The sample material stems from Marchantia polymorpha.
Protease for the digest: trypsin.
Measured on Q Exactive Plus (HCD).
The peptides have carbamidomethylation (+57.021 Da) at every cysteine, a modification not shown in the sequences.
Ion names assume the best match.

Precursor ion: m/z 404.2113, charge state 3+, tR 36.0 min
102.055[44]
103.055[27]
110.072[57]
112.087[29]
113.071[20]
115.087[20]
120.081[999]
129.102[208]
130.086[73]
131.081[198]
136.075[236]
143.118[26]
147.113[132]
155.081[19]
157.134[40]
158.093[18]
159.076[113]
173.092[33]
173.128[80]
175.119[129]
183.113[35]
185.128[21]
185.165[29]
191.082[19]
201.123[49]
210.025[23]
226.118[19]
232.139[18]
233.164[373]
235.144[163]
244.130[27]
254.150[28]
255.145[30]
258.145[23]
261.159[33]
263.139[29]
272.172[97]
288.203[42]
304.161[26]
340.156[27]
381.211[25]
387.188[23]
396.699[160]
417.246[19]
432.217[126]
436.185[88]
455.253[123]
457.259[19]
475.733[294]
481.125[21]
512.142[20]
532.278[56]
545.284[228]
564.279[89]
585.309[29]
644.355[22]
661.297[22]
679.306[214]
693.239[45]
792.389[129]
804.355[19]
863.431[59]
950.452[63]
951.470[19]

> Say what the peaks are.
m/z 147.113: y1
m/z 436.185: y3
m/z 564.279: y4
m/z 679.306: y5
m/z 340.156: y5^2
m/z 792.389: y6
m/z 396.699: y6^2
m/z 863.431: y7
m/z 432.217: y7^2
m/z 950.452: y8
m/z 475.733: y8^2
m/z 532.278: y9^2
m/z 261.159: b2
m/z 129.102: y1-18
m/z 130.086: y1-17
m/z 258.145: y2-18
m/z 661.297: y5-18
m/z 233.164: a2
m/z 131.081: int SA-28
m/z 157.134: int AI-28
m/z 159.076: int SA
m/z 173.128: int IS-28
m/z 183.113: int IS-18
m/z 185.128: int AI
m/z 201.123: int IS
m/z 244.130: int DK
m/z 387.188: int SAID
m/z 102.055: immonium E
m/z 120.081: immonium F

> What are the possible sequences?
FISAIDKCEK 0.99

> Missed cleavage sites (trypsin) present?
1: after K7.

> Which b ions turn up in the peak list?
b2.

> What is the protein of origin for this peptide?
EF-hand domain-containing protein (AXG93_4295s1310, A0A176WDH7), residues 258 to 267 (other genes whose proteins hold it: 1).

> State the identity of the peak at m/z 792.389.
m/z 792.389: y6, the last 6 residues (IDKCEK), charge 1+.